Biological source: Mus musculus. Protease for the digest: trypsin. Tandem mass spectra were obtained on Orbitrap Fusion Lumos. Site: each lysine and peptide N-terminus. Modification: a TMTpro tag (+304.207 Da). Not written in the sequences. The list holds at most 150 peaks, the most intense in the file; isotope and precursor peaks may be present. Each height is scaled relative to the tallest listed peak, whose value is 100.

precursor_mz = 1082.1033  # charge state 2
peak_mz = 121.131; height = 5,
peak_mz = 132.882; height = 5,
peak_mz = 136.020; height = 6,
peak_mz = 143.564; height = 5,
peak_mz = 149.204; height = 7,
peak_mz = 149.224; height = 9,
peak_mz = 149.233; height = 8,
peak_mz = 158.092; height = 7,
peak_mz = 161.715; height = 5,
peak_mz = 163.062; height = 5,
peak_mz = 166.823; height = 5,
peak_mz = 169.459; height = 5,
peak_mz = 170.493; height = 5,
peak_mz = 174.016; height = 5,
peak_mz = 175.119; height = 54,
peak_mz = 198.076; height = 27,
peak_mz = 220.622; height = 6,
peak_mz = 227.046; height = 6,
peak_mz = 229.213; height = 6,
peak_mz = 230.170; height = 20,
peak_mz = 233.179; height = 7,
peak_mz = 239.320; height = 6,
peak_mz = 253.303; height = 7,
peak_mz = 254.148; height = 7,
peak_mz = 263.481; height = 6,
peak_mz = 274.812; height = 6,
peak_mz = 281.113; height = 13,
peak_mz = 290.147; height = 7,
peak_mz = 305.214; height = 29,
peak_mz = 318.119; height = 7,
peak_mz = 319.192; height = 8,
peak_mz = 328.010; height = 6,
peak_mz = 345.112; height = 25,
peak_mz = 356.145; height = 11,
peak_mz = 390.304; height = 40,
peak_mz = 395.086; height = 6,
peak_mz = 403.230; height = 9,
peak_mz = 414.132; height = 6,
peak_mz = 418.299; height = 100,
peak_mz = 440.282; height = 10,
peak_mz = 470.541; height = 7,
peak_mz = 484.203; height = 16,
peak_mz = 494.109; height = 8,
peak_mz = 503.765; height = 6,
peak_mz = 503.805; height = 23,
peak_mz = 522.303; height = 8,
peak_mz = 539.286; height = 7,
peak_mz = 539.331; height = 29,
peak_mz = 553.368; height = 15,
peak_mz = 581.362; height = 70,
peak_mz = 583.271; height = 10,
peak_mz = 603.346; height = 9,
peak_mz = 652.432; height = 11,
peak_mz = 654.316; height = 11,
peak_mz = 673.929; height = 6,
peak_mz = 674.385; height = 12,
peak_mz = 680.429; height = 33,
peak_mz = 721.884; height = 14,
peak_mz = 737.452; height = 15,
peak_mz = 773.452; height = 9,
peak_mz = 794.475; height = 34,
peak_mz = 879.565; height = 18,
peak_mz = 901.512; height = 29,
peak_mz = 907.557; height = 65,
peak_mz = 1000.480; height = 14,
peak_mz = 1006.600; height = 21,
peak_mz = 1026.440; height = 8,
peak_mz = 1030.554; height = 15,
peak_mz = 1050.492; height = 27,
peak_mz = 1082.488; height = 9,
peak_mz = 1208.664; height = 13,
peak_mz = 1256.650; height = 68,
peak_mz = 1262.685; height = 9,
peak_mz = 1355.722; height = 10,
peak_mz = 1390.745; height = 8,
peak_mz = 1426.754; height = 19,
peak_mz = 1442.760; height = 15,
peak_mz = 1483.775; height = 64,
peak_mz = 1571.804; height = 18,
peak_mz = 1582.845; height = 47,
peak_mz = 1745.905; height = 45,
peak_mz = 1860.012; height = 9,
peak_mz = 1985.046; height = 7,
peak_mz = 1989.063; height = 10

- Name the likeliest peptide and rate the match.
  LYVGGLPEEQVATVLDR
Estimated confidence: 99%
Alternatives: none

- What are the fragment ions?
  418.30 (b1), 581.36 (b2), 1256.65 (y11), 907.56 (b6), 1483.78 (y14), 175.12 (y1), 1582.85 (y15), 1745.91 (y16), 390.30 (a1), 794.48 (b5), 680.43 (b3), 305.21 (tag ion), 901.51 (y8), 1426.75 (y13), 879.57 (a6), 484.20 (internal-PEEQ), 553.37 (a2), 1030.55 (y9), 737.45 (b4), 674.39 (y6), 356.15 (internal-PEE), 652.43 (a3), 583.27 (internal-PEEQV), 603.35 (y5), 773.45 (y7), 1262.69 (b9), 403.23 (y3), 1390.75 (b10), 290.15 (y2), 158.09 (y1-NH3)